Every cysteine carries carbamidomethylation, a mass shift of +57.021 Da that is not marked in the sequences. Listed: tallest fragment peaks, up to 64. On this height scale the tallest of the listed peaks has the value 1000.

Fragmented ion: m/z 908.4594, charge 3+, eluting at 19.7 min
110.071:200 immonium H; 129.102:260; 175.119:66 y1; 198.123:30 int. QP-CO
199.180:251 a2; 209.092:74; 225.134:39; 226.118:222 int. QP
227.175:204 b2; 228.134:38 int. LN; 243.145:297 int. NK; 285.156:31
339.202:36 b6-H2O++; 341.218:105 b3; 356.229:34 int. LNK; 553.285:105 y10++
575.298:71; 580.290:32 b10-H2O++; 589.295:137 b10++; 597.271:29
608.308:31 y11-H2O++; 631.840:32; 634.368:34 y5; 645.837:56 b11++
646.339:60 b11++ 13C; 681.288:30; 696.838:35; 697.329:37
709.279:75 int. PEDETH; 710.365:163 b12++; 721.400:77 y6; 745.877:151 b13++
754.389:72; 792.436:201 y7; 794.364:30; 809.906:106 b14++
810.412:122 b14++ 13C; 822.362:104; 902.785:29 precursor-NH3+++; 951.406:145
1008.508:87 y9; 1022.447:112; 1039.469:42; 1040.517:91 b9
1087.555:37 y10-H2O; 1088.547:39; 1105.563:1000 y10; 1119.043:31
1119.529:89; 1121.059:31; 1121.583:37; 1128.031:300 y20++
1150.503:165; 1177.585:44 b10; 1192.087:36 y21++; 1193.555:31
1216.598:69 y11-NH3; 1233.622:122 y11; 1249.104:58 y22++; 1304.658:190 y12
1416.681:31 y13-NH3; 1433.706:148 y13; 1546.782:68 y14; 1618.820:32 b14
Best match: ILNKPEDETHLEAQPTDASAQFIR (firm)
Mods: none

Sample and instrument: Digestion of the proteins employed trypsin. The peptides were measured on Orbitrap Exploris 480.